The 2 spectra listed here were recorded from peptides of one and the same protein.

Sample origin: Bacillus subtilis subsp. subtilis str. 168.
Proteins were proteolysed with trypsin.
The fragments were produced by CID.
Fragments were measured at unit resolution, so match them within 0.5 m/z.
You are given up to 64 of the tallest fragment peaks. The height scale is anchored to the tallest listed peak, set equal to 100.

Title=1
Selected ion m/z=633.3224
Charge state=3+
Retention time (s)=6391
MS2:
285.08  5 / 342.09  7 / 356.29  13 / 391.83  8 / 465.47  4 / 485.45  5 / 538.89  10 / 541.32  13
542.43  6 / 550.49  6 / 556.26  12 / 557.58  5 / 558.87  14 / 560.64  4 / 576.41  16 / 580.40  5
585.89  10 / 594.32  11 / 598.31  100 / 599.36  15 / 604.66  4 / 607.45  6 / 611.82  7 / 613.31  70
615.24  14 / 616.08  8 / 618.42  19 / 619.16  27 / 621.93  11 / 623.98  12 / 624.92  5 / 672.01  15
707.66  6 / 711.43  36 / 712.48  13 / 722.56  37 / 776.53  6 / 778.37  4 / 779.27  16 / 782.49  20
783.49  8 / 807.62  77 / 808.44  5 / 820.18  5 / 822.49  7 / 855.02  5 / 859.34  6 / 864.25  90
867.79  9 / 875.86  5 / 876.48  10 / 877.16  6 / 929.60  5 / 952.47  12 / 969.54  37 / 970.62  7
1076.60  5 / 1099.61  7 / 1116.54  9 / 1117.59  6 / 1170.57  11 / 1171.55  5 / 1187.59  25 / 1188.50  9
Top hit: [Carbamyl]-QIGIHDDFFALGGHSLK
P(correct): 90%
Matched peaks:
b2 285.08
b3 342.09
y7²⁺ 356.29
y8²⁺ 391.83
y9²⁺ 465.47
b8²⁺ 485.45
y10²⁺ or y15³⁺ 538.89
y5 541.32
b9²⁺ 558.87
y16³⁺ 576.41
y6-H2O 580.40
b10²⁺ 594.32
y6 598.31
y6 isotope 599.36
y7 711.43
y7 isotope 712.48
y13²⁺ 722.56
b14²⁺ 776.53
y14²⁺ 779.27
y8 782.49
y8 isotope 783.49
y15²⁺ 807.62
b7 822.49
y16-H2O²⁺ 855.02
y16²⁺ 864.25
b16²⁺ 876.48
y9 929.60
b8-NH3 952.47
b8 969.54
b8 isotope 970.62
y10 1076.60
b9 1116.54
b9 isotope 1117.59
b10-NH3 1170.57
b10-NH3 isotope 1171.55
b10 1187.59
b10 isotope 1188.50

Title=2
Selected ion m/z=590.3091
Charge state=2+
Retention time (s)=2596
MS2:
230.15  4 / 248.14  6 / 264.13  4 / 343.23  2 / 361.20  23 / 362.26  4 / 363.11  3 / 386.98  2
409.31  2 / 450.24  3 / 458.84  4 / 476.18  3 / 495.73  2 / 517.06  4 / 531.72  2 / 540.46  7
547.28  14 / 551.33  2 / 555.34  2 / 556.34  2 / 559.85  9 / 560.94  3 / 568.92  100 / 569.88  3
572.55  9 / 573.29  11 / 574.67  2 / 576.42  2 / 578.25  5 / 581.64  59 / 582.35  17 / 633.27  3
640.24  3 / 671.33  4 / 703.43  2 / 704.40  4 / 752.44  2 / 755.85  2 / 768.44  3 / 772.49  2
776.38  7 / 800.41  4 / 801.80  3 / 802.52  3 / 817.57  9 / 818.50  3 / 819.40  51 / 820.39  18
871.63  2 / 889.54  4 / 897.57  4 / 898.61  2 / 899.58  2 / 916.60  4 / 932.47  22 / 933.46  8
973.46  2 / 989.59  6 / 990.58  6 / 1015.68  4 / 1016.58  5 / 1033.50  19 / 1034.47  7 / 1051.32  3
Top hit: [Carbamyl]-GYVNRADLTK
P(correct): 90%
Matched peaks:
y2-H2O 230.15
y2 248.14
b2 264.13
y3 361.20
y3 isotope 362.26
y4 476.18
y5 547.28
parent-H2O²⁺ 581.64
b5 633.27
y6 703.43
b6 704.40
y7-NH3 800.41
y7 817.57
y7 isotope 818.50
b7 819.40
b7 isotope 820.39
y8-NH3 899.58
y8 916.60
b8 932.47
b8 isotope 933.46
b9-NH3 1016.58
b9 1033.50
b9 isotope 1034.47

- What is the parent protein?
  Surfactin synthase subunit 3 (srfAC, Q08787).

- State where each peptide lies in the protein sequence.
  GYVNRADLTK (816-825), QIGIHDDFFALGGHSLK (989-1005).

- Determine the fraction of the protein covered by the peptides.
  27 out of 1275 residues (2%).